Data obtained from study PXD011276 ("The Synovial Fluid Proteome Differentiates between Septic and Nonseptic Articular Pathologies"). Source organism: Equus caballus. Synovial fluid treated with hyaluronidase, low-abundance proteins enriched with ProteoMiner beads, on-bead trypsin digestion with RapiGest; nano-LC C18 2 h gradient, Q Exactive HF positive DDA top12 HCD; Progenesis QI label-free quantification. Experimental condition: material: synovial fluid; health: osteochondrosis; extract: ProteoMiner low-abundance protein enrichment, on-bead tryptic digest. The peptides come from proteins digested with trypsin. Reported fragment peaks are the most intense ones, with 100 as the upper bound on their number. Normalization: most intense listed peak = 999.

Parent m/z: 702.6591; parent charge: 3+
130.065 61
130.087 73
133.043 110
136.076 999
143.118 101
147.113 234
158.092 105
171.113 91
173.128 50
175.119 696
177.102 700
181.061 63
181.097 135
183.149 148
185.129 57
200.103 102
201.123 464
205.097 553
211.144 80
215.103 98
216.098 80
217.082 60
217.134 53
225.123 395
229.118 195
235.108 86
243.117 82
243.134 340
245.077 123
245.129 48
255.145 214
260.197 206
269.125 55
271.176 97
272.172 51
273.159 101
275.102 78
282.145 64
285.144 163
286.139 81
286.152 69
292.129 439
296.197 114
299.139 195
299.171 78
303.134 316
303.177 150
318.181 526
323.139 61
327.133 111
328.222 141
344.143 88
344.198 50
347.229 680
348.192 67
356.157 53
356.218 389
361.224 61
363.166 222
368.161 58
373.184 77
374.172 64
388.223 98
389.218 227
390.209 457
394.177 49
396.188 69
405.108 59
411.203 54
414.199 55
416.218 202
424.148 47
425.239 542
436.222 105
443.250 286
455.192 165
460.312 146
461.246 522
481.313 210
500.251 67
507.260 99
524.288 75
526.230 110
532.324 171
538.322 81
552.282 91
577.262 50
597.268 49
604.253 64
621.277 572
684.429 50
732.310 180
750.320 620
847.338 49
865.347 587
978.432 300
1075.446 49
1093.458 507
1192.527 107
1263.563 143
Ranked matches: {"GFLAYYQAVDLDEC[+57.0215]ASQR": "confident, 99%"}
PTMs: carbamidomethylation on C14
Elemental formula: C92H136N24O31S
Calculated mass: 2104.9524 Da
Cleavages seen: 15 of 17
Protein: Complement C1r subcomponent (C1R, F6Z5L1)
Protein positions: 134-151
Organism: Equus caballus
Peak identities: {"133.043": "immonium C(cam)", "136.076": "immonium Y", "143.118": "internal AV-CO", "158.092": "y1-NH3", "171.113": "internal AV", "175.119": "y1", "177.102": "a2", "185.129": "internal LA", "200.103": "internal QA", "201.123": "internal DL-CO", "205.097": "b2", "215.103": "internal VD", "216.098": "internal SQ", "217.082": "internal DE-CO", "229.118": "internal DL", "235.108": "internal AY", "245.077": "internal DE", "286.139": "internal AVD", "286.152": "y2-NH3", "292.129": "internal YQ", "299.139": "internal YY-CO", "299.171": "internal QAV", "303.177": "y2", "318.181": "b3", "327.133": "internal YY", "344.143": "internal DLD", "348.192": "internal LAY", "361.224": "a4", "363.166": "internal YQA", "373.184": "y3-NH3", "389.218": "b4", "390.209": "y3", "405.108": "internal DEC[+57.0215]", "414.199": "internal QAVD", "455.192": "internal YYQ", "461.246": "y4", "524.288": "a5", "526.230": "internal AYYQ", "552.282": "b5", "604.253": "y5-NH3", "621.277": "y5", "732.310": "y6-H2O", "750.320": "y6", "847.338": "y7-H2O", "865.347": "y7", "978.432": "y8", "1075.446": "y9-H2O", "1093.458": "y9", "1192.527": "y10", "1263.563": "y11"}